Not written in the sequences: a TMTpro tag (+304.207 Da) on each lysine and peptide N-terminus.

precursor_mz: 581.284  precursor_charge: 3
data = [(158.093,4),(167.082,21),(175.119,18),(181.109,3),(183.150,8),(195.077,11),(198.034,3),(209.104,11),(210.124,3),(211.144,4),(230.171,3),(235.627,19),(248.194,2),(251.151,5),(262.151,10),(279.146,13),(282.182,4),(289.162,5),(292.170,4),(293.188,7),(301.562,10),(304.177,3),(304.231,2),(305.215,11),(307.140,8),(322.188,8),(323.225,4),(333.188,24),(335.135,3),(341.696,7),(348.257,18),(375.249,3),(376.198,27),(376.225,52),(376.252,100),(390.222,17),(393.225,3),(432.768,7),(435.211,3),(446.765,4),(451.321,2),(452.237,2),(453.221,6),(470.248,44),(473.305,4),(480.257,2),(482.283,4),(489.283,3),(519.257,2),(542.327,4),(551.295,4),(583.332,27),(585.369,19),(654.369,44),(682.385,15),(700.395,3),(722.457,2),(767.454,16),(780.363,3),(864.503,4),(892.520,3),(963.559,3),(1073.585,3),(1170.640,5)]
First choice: APS[Phospho]AS[Phospho]PLAIHASR
Confidence: 99%
Next best: nothing close
Mods: phosphorylation on S3 and phosphorylation on S5
Share of listed intensity explained: 59%
Cleavages seen: 10 of 12
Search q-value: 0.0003
Ion assignments: y1 (175.119); y2 (262.151); y3 (333.188); y4 (470.248); y4++ (235.627); y5 (583.332); y5++ (292.170); y6 (654.369); y7 (767.454); y8 (864.503); b1 (376.252); b2 (473.305); y1-NH3 (158.093); y4-H2O (452.237); y4-NH3 (453.221); b3-H3PO4 (542.327); b5-H3PO4 (780.363); a1 (348.257); int HA-CO (181.109); int PL-CO (183.150); int HA (209.104); int PL (211.144); int IH (251.151); int PLA (282.182); int AIH (322.188); int AIHA (393.225); whole tag (305.215)

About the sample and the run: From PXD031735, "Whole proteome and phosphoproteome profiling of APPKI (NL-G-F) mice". The sample is from Mus musculus. Sample conditions: material: brain. The protease used was trypsin. Fragmentation by HCD; spectra measured on Q Exactive HF.